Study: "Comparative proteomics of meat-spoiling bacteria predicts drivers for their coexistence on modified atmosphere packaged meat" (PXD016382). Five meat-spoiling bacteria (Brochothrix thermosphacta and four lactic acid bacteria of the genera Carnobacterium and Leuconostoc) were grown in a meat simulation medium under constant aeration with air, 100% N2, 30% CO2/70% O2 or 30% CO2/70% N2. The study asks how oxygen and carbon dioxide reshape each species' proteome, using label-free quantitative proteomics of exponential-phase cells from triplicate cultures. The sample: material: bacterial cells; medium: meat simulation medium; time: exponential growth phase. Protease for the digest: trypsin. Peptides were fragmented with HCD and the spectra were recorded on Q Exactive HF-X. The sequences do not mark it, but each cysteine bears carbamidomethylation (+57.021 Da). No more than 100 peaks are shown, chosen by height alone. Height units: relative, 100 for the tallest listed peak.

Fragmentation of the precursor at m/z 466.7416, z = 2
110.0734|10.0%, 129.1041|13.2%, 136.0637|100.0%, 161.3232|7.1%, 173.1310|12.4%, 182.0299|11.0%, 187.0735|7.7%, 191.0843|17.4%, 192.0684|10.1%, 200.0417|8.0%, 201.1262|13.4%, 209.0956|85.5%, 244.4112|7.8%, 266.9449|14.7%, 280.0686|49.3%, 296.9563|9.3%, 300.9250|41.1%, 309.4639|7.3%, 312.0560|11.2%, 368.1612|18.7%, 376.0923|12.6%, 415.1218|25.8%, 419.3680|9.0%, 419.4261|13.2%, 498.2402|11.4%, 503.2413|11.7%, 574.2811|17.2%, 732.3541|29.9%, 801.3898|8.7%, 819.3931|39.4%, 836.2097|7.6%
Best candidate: ISGTAACPR, probability 98%
Error: +15.1 ppm
Bond coverage: 4 of 8
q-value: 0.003
Protein: Large ribosomal subunit protein uL18 (rplR, A0A1D2LJI8)
Protein's organism: Brochothrix thermosphacta
Peak annotations: a2 173.1310, b2 201.1262, y4 503.2413, y5 574.2811, y7 732.3541, y8-H2O 801.3898, y8 819.3931